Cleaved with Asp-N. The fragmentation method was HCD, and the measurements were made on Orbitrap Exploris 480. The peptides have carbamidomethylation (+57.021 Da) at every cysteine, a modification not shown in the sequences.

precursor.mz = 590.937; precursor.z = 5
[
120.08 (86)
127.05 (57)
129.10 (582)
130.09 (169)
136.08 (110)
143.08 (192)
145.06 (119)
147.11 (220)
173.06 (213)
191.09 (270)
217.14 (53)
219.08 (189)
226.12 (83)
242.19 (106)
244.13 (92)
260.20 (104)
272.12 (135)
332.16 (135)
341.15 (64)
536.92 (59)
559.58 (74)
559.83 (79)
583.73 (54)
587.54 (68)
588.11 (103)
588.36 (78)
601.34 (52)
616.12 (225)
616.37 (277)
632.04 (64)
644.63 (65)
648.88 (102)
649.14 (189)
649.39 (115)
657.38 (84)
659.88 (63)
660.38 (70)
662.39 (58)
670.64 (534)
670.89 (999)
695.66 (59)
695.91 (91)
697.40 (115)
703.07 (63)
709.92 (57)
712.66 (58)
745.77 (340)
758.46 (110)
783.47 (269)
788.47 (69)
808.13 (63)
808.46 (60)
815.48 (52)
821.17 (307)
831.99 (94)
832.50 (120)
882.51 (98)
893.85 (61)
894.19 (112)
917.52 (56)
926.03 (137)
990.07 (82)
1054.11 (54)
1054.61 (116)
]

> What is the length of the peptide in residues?
Length: 26 residues.

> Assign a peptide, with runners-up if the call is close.
DGVSMILKQKSTFTTRQIKAACLLIK, very high

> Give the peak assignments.
120.08	imm F
129.10	y1-H2O
130.09	y1-NH3
145.06	a2
147.11	y1
173.06	b2
242.19	y2-H2O
244.13	a3
260.20	y2
272.12	b3
332.16	int. SMI
341.15	b4-H2O
587.54	precursor-NH3^5
660.38	y17+++
703.07	y18+++
745.77	y19+++
758.46	y13++
783.47	y20+++
788.47	y7
821.17	y21+++
831.99	y14++
832.50	y14++ 13C
882.51	y15++
893.85	y23+++
894.19	y23+++ 13C
917.52	y16-NH3++
926.03	y16++
990.07	y17++
1054.11	y18++
1054.61	y18++ 13C

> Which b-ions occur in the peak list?
b2 and b3.

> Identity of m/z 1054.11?
m/z 1054.11 is labelled y18++, which refers to the last 18 residues (QKSTFTTRQIKAACLLIK), charge 2+.

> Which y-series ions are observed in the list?
y1, y2, y7, y13, y14, y15, y16, y17, y18, y19, y20, y21 and y23.